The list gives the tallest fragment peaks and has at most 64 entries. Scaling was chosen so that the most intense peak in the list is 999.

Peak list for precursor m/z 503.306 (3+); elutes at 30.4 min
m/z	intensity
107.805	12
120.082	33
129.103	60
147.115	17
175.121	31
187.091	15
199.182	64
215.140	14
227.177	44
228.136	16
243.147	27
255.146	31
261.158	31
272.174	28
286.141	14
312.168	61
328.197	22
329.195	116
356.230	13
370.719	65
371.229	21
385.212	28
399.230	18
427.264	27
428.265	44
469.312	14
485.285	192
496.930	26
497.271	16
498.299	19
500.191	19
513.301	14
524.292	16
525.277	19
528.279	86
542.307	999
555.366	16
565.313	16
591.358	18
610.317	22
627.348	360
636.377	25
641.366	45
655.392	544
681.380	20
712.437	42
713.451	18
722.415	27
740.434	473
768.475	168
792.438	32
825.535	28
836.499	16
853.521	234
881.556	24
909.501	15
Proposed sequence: no reliable match

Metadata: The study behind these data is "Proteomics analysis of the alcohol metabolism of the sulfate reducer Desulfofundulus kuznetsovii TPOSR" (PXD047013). Organism of origin: Desulfofundulus sp. TPOSR. Proteins were proteolysed with trypsin. Fragmentation: HCD; instrument: Orbitrap Exploris 480.